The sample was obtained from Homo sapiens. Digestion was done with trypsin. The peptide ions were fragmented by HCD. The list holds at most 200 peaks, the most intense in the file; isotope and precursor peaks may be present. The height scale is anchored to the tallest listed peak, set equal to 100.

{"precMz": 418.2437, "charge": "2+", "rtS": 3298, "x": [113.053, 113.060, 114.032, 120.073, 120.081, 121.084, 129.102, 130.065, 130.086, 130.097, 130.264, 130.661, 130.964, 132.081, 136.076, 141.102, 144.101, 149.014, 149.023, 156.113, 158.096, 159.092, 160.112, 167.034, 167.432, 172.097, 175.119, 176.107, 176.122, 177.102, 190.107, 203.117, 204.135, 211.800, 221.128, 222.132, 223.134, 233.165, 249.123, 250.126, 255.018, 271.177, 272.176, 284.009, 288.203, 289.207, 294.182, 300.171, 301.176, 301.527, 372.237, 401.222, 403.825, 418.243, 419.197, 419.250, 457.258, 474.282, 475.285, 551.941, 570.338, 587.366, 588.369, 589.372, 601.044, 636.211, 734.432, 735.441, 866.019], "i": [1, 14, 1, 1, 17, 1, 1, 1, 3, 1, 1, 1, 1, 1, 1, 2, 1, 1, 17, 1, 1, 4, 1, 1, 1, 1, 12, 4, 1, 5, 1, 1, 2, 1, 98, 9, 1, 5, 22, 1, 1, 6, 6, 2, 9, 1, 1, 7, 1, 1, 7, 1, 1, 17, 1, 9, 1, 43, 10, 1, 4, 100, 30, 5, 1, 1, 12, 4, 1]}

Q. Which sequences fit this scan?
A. TFLWIR
How sure: confident

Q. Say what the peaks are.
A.
m/z 120.081: immonium F
m/z 121.084: immonium F isotope
m/z 159.092: immonium W
m/z 175.119: y1
m/z 176.122: y1 isotope
m/z 221.128: a2
m/z 222.132: a2 isotope
m/z 223.134: a2 2nd isotope
m/z 249.123: b2
m/z 250.126: b2 isotope
m/z 271.177: y2-NH3
m/z 272.176: internal-LW-CO
m/z 288.203: y2
m/z 289.207: y2 isotope
m/z 300.171: internal-LW
m/z 301.176: internal-LW isotope
m/z 418.243: precursor^2+
m/z 457.258: y3-NH3
m/z 474.282: y3
m/z 475.285: y3 isotope
m/z 570.338: y4-NH3
m/z 587.366: y4
m/z 588.369: y4 isotope
m/z 589.372: y4 2nd isotope
m/z 734.432: y5
m/z 735.441: y5 isotope

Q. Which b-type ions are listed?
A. b2.

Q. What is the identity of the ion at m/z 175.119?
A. At m/z 175.119: y1, corresponding to the last residue (R), charge 1+.

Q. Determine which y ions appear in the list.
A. y1, y2, y3, y4 and y5.

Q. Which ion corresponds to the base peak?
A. The signal at m/z 587.366 corresponds to y4, namely the last 4 residues (LWIR), charge 1+.